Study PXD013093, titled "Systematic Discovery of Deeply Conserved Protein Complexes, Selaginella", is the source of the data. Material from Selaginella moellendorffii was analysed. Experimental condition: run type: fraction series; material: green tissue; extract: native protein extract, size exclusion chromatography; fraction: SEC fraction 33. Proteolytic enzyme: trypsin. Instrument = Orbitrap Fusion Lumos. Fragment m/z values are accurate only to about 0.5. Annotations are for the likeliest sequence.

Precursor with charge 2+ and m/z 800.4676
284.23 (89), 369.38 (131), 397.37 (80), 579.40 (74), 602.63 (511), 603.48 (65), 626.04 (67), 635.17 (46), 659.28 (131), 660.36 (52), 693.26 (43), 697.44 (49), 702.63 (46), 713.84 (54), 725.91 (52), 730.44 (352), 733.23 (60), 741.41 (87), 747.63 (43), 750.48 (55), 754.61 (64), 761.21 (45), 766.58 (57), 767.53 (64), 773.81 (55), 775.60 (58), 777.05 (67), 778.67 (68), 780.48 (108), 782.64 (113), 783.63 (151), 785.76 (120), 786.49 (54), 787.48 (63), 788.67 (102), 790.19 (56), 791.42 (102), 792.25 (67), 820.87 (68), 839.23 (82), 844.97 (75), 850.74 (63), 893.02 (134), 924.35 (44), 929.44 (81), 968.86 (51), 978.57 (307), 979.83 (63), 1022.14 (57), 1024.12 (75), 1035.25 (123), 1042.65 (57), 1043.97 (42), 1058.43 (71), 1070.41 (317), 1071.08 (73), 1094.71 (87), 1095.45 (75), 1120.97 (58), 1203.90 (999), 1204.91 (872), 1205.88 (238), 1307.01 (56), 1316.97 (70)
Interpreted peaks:
579.40,y4
978.57,y8
1203.90,y10
602.63,y10++
1316.97,y11
659.28,y11++
284.23,b3
397.37,b4
750.48,b7
369.38,a4
791.42,precursor-H2O++
1204.91,y10 13C
Possible peptides:
  IGIIPQQTAVVWFK [99%]
Mods: none
Mass error: +1.4 ppm
Share of listed intensity explained: 44%
Bonds covered: 5 of 13
From protein: Chlorophyll a-b binding protein, chloroplastic (Lhca3-1, D8T2F6)
Location: 129-142
Taxon: Selaginella moellendorffii
Precursor neutral mass: 1598.921 Da
Order not shown by the fragments: I1-I3, P5-Q6, T8-V10, V11-K14